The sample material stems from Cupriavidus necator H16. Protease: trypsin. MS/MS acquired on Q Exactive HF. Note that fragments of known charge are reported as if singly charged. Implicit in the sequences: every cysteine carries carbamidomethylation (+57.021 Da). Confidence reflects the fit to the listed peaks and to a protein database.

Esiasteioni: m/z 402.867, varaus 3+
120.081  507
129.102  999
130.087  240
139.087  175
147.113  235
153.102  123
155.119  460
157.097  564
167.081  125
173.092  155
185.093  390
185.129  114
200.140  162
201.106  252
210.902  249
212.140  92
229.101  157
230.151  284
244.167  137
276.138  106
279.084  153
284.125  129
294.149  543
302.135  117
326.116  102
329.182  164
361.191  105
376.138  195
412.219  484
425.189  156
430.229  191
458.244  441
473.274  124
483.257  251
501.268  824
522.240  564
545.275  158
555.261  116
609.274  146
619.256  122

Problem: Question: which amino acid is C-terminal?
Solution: Lysine, written K.

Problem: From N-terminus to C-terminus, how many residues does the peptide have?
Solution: 11 residues long.

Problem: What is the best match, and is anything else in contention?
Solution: KAETAPSPMM(ox)K
Confidence in the match: 98%

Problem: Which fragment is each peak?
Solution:
- 129.102: y1-18
- 501.268: b5
- 522.240: y4
- 294.149: y2
- 412.219: b4-18
- 458.244: y4-64
- 230.151: y2-64
- 483.257: b5-18
- 130.087: y1-17
- 147.113: y1
- 376.138: PMM(ox) internal
- 430.229: b4
- 329.182: b3
- 200.140: b2
- 545.275: y5-64
- 425.189: y3
- 609.274: y5
- 284.125: AET-18 internal
- 473.274: a5
- 302.135: AET internal
- 276.138: y2-18
- 361.191: y3-64

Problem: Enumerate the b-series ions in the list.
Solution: b2, b3, b4 and b5.

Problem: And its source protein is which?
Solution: Small ribosomal subunit protein bS6 (rpsF, Q0K9E5), residues 94 to 104.